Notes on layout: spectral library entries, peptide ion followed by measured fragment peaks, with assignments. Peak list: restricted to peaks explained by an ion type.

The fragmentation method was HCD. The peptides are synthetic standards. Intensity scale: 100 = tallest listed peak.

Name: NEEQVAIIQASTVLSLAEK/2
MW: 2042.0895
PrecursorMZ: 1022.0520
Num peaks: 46
216.0975 5 a2
240.0976 3 internal-EQ-18
244.0924 29 b2
258.1084 6 internal-EQ
258.1443 4 y2-18
276.1553 5 y2
347.1919 14 y3
356.1093 4 b3-17
357.1758 4 internal-EQV
369.1410 3 internal-EEQ-18
373.1350 27 b3
387.1518 4 internal-EEQ
428.2157 5 internal-EQVA
460.2775 7 y4
483.1850 5 b4-18
484.1683 7 b4-17
486.2184 4 internal-EEQV
501.1936 45 b4
547.3071 19 y5
572.2671 8 a5
582.2526 6 b5-18
583.2368 12 b5-17
600.2601 44 b5
643.3038 5 a6
653.2883 7 b6-18
654.2729 16 b6-17
660.3909 19 y6
671.2975 46 b6
756.3900 4 a7
759.4608 7 y7
767.3525 15 b7-17
784.3805 40 b7
860.5065 10 y8
880.4447 6 b8-17
897.4641 16 b8
947.5380 26 y9
1018.5760 37 y10
1128.6272 4 y11-18
1129.6177 11 y11-17
1146.6361 68 y11
1259.7190 100 y12
1365.6870 3 b13-18
1372.8033 48 y13
1443.8446 74 y14
1542.9135 20 y15
1670.9626 8 y16
Match probability: 99%

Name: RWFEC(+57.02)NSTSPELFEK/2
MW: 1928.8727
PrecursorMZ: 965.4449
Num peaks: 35
120.0806 6 imm. F
129.1017 15 y1-18
130.0858 8 y1-17
147.1130 29 y1
227.1029 8 internal-PE
258.1440 18 y2-18
276.1558 30 y2
340.1844 10 internal-PEL
423.2242 41 y3
536.3070 34 y4
575.7401 5 b9-18^2+
616.2978 7 internal-PELFE
619.2986 17 b4
697.7922 15 b11^2+
754.3456 18 b12^2+
762.4075 28 y6
779.3430 6 b5
827.8683 15 b13^2+
849.4313 11 y7
892.3989 12 b14^2+
893.3762 10 b6
933.4423 11 y8-17
956.4449 64 prec-18^2+
956.9362 100 prec-17^2+
980.3990 6 b7
1037.5304 5 y9
1081.4581 19 b8
1140.4850 8 a9
1150.4728 6 b9-18
1168.4813 64 b9
1311.5786 6 y11
1394.5718 38 b11
1507.6676 29 b12
1654.7429 26 b13
1783.7734 17 b14
Match probability: 99%

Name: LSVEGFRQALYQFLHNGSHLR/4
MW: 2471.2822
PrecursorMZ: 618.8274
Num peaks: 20
101.0705 4 imm. Q
110.0708 15 imm. H
120.0808 37 imm. F
136.0757 22 imm. Y
173.1284 27 a2
175.1196 12 y1
201.1239 36 b2
282.1808 10 b3-18
410.7136 30 y7^2+
569.3162 14 y5
682.0235 46 y17^3+
686.3525 17 y11^2+
725.0422 61 y18^3+
758.0634 80 y19^3+
787.0717 100 y20^3+
817.9501 8 b14-18^2+
820.4209 33 y7
933.5117 15 y8
988.5351 11 b9
1080.5663 14 y9
Match probability: 99%

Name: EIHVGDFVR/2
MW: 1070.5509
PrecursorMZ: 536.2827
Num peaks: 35
110.0714 27 imm. H
120.0811 2 imm. F
158.0923 2 y1-17
175.1189 10 y1
209.1397 11 internal-HV-28
215.1389 18 a2
225.1227 1 b2-18
237.1346 12 internal-HV
243.1344 2 b2
251.1499 3 internal-IH
257.1621 1 y2-17
274.1866 1 y2
320.1230 2 internal-GDF
350.2200 1 internal-IHV
362.1820 32 b3-18
380.1926 35 b3
406.2157 1 y7-18^2+
409.1829 2 internal-HVGD
415.2191 100 y7^2+
419.1927 1 internal-VGDF
421.2554 20 y3
451.2664 2 a4
461.2520 5 b4-18
471.7619 6 y8^2+
479.2626 5 b4
518.2706 4 b5-18
527.2775 41 prec-18^2+
576.2817 1 y5-17
593.3038 80 y5
633.3008 3 b6-18
651.3152 1 b6
692.3723 62 y6
780.3731 2 b7-18
798.3716 1 b7
829.4314 22 y7
Match probability: 99%

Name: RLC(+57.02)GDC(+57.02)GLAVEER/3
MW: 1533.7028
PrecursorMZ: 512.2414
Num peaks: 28
133.0423 3 imm. C(cam)
143.1178 5 internal-GL-28
171.1128 5 internal-GL
175.1184 4 y1
266.6398 9 y4^2+
270.1915 2 b2
302.1594 12 y5^2+
304.1613 7 y2
358.7000 4 y6^2+
381.6559 3 b6^2+
401.1630 2 b7-18^2+
410.1641 15 b7^2+
430.2230 4 b3
433.2033 35 y3
457.7012 3 b8-18^2+
466.7073 33 b8^2+
487.2432 2 b4
502.2263 24 b9^2+
532.2729 61 y4
551.7609 3 b10^2+
602.2696 10 b5
603.3096 100 y5
716.3956 9 y6
762.2963 7 b6
773.4135 12 y7
819.3231 72 b7
932.4095 24 b8
1003.4446 13 b9
Match probability: 99%